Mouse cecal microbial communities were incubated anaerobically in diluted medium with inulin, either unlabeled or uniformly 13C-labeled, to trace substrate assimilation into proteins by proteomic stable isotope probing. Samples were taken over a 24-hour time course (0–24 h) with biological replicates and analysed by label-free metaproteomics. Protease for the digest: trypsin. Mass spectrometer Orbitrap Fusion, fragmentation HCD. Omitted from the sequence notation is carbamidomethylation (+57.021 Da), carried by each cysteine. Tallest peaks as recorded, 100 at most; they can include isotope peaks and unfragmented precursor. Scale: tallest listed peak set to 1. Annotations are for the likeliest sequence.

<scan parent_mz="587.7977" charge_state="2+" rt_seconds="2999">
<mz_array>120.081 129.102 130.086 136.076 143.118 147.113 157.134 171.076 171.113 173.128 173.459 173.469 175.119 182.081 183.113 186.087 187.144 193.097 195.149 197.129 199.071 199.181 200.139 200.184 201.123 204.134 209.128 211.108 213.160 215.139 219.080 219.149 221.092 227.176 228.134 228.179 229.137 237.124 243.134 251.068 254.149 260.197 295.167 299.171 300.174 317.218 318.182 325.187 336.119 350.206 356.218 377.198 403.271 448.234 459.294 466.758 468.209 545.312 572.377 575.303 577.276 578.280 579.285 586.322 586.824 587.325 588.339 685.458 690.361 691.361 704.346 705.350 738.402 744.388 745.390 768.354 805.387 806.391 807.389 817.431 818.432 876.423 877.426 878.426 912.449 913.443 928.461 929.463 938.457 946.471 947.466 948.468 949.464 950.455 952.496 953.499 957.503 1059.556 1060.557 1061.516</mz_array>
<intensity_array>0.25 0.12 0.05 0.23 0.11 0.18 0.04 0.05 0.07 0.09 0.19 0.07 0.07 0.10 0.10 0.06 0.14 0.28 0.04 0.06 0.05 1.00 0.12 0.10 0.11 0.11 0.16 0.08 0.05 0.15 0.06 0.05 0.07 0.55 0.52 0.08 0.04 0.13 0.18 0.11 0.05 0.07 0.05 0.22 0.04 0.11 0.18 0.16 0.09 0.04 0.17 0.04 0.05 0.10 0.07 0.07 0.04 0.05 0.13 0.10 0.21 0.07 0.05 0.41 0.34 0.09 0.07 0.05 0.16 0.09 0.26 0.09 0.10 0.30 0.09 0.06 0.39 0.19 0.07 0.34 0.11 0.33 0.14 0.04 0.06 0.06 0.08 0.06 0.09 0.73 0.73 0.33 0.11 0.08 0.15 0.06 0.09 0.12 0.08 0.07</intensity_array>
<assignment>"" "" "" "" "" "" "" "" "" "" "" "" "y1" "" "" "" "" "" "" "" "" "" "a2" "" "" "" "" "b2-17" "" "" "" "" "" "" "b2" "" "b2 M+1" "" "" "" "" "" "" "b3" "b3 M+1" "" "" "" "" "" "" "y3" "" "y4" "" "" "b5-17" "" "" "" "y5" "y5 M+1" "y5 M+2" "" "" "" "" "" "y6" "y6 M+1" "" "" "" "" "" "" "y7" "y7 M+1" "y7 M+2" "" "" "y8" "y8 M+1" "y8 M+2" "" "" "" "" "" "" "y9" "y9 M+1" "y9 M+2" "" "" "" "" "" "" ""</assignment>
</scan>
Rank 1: LNAADIEAAMR (confidence 99%)
Monoisotopic mass: 1173.5812 Da | Precursor mass error: -0.3 ppm | Explained intensity: 28% | Bonds covered: 8 of 10 | Observed mass: 1173.581 Da | Peptide ends: one end was not made by the enzyme | Stretches of unproven order: L1-N2, A9-M10